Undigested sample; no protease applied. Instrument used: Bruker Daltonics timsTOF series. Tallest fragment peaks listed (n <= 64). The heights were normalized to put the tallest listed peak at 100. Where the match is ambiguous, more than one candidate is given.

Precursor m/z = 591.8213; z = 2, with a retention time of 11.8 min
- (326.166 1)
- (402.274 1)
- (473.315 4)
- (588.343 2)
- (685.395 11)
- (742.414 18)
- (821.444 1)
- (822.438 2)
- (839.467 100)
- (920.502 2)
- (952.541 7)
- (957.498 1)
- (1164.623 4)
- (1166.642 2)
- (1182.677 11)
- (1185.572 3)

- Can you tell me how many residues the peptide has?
  The peptide has 11 residues.

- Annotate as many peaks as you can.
  y3 +KVR 402.27 | y4 +A 473.32 | y5 +D 588.34 | y6 +P 685.40 | y7 +G 742.41 | y8 +P 839.47 | y9 +I 952.54 | y8-H2O 821.44 | y8-NH3 822.44 | b3-H2O 326.17

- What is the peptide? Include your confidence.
  #1 ETIPGPDAKVR (confidence 99%)